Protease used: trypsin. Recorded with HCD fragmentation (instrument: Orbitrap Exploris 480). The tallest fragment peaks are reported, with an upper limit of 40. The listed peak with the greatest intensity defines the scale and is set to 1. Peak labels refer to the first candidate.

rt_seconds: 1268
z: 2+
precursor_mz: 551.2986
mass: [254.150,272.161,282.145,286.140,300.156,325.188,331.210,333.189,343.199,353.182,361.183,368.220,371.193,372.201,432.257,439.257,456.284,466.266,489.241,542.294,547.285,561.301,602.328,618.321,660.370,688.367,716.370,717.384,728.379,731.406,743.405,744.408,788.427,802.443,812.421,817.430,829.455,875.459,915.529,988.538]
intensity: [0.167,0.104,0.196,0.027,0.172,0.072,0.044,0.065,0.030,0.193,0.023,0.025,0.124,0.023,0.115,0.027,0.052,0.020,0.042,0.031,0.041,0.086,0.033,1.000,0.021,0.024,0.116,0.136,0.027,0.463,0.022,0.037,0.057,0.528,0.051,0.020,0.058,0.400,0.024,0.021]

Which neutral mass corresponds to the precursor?
The calculation (m/z − 1.00728) × 2 returns 1100.583 Da.

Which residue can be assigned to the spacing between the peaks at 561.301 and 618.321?
Difference 57.020, in line with glycine (G) (residue mass 57.021).

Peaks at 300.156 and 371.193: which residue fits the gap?
The step is 71.037; alanine (A) has residue mass 71.037 and matches it.

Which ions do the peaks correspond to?
- 333.189: y3
- 432.257: y4
- 561.301: y5
- 618.321: y6
- 731.406: y7
- 802.443: y8
- 915.529: y9
- 300.156: b3
- 371.193: b4
- 282.145: b3-H2O
- 353.182: b4-H2O
- 466.266: b5-H2O
- 272.161: a3
- 343.199: a4
- 542.294: prec-H2O^2+
- 286.140: int(GEV)

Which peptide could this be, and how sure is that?
EGIALGEVSAR
Estimated probability: 99%
Other possibilities: nothing close
Another precursor seems to contribute: TGLINIQGER, charge 2, m/z 550.81; its peaks: y3 361.183, y4 489.241, y5 602.328, y6 716.370, y7 829.455